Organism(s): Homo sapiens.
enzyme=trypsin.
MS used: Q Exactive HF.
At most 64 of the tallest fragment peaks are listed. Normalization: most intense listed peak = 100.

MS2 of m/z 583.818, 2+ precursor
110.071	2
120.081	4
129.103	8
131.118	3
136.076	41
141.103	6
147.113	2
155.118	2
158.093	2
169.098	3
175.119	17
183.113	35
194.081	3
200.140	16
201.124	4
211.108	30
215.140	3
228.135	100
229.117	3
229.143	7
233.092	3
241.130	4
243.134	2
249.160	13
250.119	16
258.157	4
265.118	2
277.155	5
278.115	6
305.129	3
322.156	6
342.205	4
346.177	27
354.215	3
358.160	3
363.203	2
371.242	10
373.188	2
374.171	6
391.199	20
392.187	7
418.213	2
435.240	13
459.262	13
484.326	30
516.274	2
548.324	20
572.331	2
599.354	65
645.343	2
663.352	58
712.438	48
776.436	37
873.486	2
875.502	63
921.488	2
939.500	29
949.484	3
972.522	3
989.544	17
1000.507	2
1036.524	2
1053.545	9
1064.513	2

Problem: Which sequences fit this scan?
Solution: LNYLDILM[+15.9949]R
How sure: 0.99

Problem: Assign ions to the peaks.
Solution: 136.076 (imm. Y), 158.093 (y1-NH3), 175.119 (y1), 200.140 (a2), 201.124 (internal LD-CO), 211.108 (b2-NH3), 228.135 (b2), 229.117 (internal LD), 249.160 (internal YL-CO), 250.119 (internal NY-CO), 258.157 (y2-CH4SO), 277.155 (internal YL), 278.115 (internal NY), 305.129 (y2-NH3), 322.156 (y2), 342.205 (internal LDI), 363.203 (a3), 371.242 (y3-CH4SO), 373.188 (b3-H2O), 374.171 (b3-NH3), 391.199 (b3), 418.213 (y3-NH3), 435.240 (y3), 484.326 (y4-CH4SO), 548.324 (y4), 599.354 (y5-CH4SO), 645.343 (y5-H2O), 663.352 (y5), 712.438 (y6-CH4SO), 776.436 (y6), 875.502 (y7-CH4SO), 921.488 (y7-H2O), 939.500 (y7), 989.544 (y8-CH4SO), 1036.524 (y8-NH3), 1053.545 (y8)

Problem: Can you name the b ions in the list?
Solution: b2 and b3.